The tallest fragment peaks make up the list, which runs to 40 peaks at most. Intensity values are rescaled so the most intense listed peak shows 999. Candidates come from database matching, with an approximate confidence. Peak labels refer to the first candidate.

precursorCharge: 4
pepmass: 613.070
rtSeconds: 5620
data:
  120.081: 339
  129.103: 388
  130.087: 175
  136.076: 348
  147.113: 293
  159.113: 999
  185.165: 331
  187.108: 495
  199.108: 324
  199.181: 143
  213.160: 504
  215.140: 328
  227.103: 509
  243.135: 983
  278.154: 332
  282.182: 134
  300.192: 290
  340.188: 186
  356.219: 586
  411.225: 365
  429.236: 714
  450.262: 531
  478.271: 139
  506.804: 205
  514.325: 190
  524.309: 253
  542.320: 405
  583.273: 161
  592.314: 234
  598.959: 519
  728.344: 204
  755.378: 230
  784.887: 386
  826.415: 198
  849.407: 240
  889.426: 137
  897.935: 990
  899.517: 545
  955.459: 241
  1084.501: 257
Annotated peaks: 147.113 y1; 278.154 y2; 478.271 y4; 592.314 y5; 755.378 y6; 826.415 y7; 955.459 y8; 1084.501 y9; 728.344 y12^2; 784.887 y13^2; 849.407 y14^2; 897.935 y15^2; 598.959 y15^3; 187.108 b2; 300.192 b3; 429.236 b4; 542.320 b5; 129.103 y1-H2O; 130.087 y1-NH3; 889.426 y15-NH3^2; 282.182 b3-H2O; 411.225 b4-H2O; 524.309 b5-H2O; 159.113 a2; 514.325 a5; 185.165 internal VL-CO; 199.108 internal PE-CO; 213.160 internal VL; 215.140 internal LE-CO; 227.103 internal PE; 243.135 internal LE; 340.188 internal IPE; 356.219 internal LEL; 583.273 internal PELNE; 136.076 imm. Y
Best hit: SVLELIPELNEKEEAYNSLMK [very strong, 99%]
Modifications: none; Chemical formula: C108H177N25O37S; Backbone bonds with an ion: 16 of 20; Organism: Homo sapiens; Neutral mass: 2448.251 Da

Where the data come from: The sample comes from Homo sapiens. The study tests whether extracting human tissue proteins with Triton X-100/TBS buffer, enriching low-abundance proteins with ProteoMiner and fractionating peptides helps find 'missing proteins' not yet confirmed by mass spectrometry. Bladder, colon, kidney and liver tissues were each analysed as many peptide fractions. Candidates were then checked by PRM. The sample: material: bladder tissue; method: LC-MS/MS, Q Exactive HF. Cleaved with trypsin. Peptides were fragmented with HCD.